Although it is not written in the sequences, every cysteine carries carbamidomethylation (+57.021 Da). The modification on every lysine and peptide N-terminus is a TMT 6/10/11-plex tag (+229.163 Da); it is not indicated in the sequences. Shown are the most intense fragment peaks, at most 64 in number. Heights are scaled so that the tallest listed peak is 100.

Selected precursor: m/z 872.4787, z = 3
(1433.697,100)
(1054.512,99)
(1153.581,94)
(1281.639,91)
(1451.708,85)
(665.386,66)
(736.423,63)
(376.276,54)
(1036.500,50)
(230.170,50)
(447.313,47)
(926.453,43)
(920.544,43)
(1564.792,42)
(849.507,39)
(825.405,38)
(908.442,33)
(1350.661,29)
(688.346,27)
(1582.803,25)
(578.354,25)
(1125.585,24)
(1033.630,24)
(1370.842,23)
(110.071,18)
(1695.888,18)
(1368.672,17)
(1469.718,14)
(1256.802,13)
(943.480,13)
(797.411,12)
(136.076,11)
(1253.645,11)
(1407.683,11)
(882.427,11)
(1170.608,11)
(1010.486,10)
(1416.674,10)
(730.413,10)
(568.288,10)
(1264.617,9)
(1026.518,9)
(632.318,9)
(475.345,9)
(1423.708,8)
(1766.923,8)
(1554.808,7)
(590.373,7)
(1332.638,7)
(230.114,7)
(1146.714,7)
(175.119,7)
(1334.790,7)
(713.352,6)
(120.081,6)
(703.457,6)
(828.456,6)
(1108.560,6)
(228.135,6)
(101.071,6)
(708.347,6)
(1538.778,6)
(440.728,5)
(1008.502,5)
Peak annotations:
y1	376.276
y2	447.313
y3	578.354
y4	665.386
y5	736.423
y6	849.507
y7	920.544
y8	1033.630
y9	1146.714
y11	1334.790
b4	688.346
b5	825.405
b6	926.453
b7	1054.512
b8	1153.581
b9	1281.639
b10	1368.672
b11	1469.718
b12	1582.803
b13	1695.888
b14	1766.923
b6-H2O	908.442
b7-H2O	1036.500
b8-H2O++	568.288
b9-NH3	1264.617
b9-H2O++	632.318
b10-H2O	1350.661
b11-H2O	1451.708
b12-H2O	1564.792
a5	797.411
a7	1026.518
a8	1125.585
a9	1253.645
a12	1554.808
QV internal	228.135
TQ internal	230.114
immonium Q	101.071
immonium H	110.071
whole tag	230.170
Best hit: ENTNHTQVQSTLLALASMAK
ID confidence: firm
Modifications: only the fixed ones
Mass error: -0.4 ppm
Explained intensity: 80%
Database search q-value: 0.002
Taxon: Homo sapiens
Neutral mass: 2614.414 Da
Specificity: one end was not made by the enzyme

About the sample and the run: organism=Homo sapiens. Experimental condition: material: esophageal biopsy; multiplexed: Barrett's esophagus, paired adjacent normal and non-Barrett's control biopsies. Proteolysis was carried out with trypsin. The mass spectrometer was Q Exactive HF-X. The peak lists were processed by MaxQuant, which moves fragments of known charge to their 1+ m/z.